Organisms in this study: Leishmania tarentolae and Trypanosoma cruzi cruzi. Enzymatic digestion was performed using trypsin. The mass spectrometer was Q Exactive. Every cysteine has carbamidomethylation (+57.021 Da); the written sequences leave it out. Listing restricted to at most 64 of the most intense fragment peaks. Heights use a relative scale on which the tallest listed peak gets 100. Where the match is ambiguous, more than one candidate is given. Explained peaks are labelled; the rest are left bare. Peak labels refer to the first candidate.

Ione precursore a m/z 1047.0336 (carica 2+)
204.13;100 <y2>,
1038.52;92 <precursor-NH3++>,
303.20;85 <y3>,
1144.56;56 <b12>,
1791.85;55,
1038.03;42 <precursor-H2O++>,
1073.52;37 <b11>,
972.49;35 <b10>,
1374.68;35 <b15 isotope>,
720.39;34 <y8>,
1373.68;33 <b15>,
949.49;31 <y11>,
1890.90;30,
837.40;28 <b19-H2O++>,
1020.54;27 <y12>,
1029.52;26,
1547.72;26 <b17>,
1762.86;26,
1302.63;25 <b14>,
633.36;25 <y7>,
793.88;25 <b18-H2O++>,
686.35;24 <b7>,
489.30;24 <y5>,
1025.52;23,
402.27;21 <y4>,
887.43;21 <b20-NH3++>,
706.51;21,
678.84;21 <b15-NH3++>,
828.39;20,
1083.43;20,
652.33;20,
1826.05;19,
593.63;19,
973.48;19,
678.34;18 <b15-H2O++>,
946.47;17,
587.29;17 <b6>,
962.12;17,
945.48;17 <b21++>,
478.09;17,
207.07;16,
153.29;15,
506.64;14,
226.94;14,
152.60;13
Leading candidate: NSGATRVNTATAGTASSGSVVGK
Reliability: high
Modified residues: none; Molecular formula: C83H145N29O34; Monoisotopic mass: 2092.0509 Da; Matched intensity: 68%; Bond coverage: 13 of 22; Protein match: Dihydrolipoamide acetyltransferase (ECC02_009508, A0A7J6XTZ5); Taxon: Trypanosoma cruzi